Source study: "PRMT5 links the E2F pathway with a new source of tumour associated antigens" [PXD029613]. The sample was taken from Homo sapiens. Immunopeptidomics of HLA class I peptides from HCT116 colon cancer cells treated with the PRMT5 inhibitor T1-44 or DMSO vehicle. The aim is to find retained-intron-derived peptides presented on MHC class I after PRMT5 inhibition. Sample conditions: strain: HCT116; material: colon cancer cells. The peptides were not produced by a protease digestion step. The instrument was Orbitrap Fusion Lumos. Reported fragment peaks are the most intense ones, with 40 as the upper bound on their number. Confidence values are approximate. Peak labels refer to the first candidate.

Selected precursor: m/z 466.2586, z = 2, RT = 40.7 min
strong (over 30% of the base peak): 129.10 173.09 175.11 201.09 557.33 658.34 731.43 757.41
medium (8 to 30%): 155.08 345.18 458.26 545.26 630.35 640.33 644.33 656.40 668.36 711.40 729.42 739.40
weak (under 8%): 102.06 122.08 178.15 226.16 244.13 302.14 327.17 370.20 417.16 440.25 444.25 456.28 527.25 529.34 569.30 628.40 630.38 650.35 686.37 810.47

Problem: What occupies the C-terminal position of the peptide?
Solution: Glycine (G).

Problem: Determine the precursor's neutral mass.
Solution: The calculation (m/z − 1.00728) × 2 returns 930.503 Da.

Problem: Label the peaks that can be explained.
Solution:
102.06: E immonium
173.09: a_2
175.11: y_2
201.09: b_2
244.13: int DK
302.14: b_3
327.17: int TDK-H2O
345.18: int TDK
370.20: b_7-H2O(2+)
417.16: b_4
456.28: int DKIV
458.26: int TDKI
527.25: b_5-H2O
545.26: b_5
630.35: a_6
630.38: y_6
640.33: b_6-H2O
658.34: b_6
729.42: a_7
731.43: y_7
739.40: b_7-H2O
757.41: b_7

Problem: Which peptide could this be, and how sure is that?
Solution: AETDKIVVG, probability 0.99